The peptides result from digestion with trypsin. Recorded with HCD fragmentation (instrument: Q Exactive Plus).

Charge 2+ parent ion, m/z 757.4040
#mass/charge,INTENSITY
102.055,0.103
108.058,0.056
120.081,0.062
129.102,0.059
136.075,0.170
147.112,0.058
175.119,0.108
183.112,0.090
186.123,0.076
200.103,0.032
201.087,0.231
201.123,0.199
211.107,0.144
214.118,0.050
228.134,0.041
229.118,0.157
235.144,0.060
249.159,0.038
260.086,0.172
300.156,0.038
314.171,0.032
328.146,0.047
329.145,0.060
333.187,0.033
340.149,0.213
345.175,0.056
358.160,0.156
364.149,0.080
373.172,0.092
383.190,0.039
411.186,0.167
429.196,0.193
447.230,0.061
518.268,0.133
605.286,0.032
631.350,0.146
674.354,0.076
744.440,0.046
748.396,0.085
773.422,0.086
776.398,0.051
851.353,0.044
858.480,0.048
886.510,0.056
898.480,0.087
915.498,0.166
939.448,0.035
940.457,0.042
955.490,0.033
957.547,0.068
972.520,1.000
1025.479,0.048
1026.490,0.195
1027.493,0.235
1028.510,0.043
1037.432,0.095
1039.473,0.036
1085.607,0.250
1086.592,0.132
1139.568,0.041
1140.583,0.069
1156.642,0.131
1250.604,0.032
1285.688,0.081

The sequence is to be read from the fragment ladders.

Neutral mass 1512.793 Da (precursor m/z 757.4040, 2+).

Start at 19.018 (water plus a proton) and follow the y series from the C-terminus:
y1 175.119: +156.101 = R
y3 333.187: +158.068 = tentatively A + S, or G + T, order unknown
y4 447.230: +114.043 = N
y5 518.268: +71.038 = A
y6 631.350: +113.082 = L/I
y7 744.440: +113.090 = L/I
y8 858.480: +114.040 = N
y9 915.498: +57.018 = G
y10 972.520: +57.022 = G
y11 1085.607: +113.087 = L/I
y12 1156.642: +71.035 = A
y13 1285.688: +129.046 = E
From the end of the y ladder to the whole peptide (MH+): 228.11 = tentatively D + L/I, or E + V, or M + P, order unknown

The b series is read from the N-terminus and starts from a proton (1.007):
b2 229.118: +228.111 = tentatively D + L/I, or E + V, or M + P, order unknown
b3 358.160: +129.042 = E
b4 429.196: +71.036 = A

From these steps alone: [228.111]EALGGNLLAN[158.068]R. Leu and Ile weigh the same, so both are written L.

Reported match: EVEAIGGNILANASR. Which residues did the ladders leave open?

228.111 = EV (calculated 228.111)
158.068 = AS (calculated 158.069)
Total: 1512.790 Da calculated, 1512.793 Da from the precursor.

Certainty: 99%
Explained peaks:
y1 175.12
y3 333.19
y4 447.23
y5 518.27
y6 631.35
y7 744.44
y8 858.48
y9 915.50
y10 972.52
y11 1085.61
y12 1156.64
y13 1285.69
b2 229.12
b3 358.16
b4 429.20
y9-NH3 898.48
y10-NH3 955.49
b2-H2O 211.11
b3-H2O 340.15
b4-H2O 411.19
a1 102.06
a2 201.12
p-H2O 2+ 748.40
internal-EA 201.09
internal-NI 228.13
internal-VEA 300.16
internal-EAI 314.17